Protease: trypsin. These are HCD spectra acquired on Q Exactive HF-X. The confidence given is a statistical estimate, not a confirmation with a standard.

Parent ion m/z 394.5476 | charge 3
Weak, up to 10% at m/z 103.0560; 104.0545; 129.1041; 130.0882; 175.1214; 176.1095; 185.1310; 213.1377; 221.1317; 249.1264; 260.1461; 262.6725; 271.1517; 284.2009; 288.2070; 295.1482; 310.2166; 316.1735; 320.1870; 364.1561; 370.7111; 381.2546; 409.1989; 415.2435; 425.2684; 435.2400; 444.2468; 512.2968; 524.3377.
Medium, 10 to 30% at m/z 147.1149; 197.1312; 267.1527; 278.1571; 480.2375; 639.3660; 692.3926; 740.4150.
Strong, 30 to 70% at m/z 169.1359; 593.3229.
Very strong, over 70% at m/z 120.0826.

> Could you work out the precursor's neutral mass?
The m/z less the proton mass (1.00728), all multiplied by 3, is 1180.621 Da.

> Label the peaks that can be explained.
175.1214 = y1 +R, 288.2070 = y2 +I, 425.2684 = y3 +H, 213.1377 = y3++, 524.3377 = y4 +V, 262.6725 = y4++, 639.3660 = y5 +D, 320.1870 = y5++, 740.4150 = y6 +T, 370.7111 = y6++, 444.2468 = y7++ +F, 295.1482 = b2 +FF, 435.2400 = y7-H2O++, 267.1527 = a2, 364.1561 = int(FTD), 120.0826 = immonium F

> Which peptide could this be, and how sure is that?
FFFTDVHIR
Certainty: almost certain
Competing matches: none found

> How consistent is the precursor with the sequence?
The error is +15.2 ppm relative to the theoretical m/z of 394.5416.